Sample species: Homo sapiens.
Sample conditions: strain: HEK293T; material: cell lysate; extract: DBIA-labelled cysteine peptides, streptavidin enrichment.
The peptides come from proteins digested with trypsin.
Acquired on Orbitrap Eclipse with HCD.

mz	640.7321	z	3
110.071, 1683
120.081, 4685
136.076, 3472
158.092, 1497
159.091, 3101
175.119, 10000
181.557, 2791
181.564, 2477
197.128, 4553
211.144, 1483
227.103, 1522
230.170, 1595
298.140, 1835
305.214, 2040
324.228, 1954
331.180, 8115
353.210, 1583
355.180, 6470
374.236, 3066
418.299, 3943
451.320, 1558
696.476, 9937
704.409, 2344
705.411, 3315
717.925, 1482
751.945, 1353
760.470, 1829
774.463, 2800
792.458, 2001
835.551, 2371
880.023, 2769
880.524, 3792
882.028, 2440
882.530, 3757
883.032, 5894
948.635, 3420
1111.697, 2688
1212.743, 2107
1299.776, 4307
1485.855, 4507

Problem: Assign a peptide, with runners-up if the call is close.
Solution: (+304.21)-LWSTYLRPLLVVR (prob. 0.99)

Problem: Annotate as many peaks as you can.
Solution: 175.119 y1, 696.476 y6, 751.945 y12^2+, 418.299 b1, 792.458 b4, 717.925 b9^2+, 774.463 b10^2+, 158.092 y1-17, 835.551 y7-17, 948.635 y8-17, 1111.697 y9-17, 1212.743 y10-17, 1299.776 y11-17, 1485.855 y12-17, 211.144 internal PL, 324.228 internal PLL, 136.076 immonium Y, 159.091 immonium W, 305.214 tag ion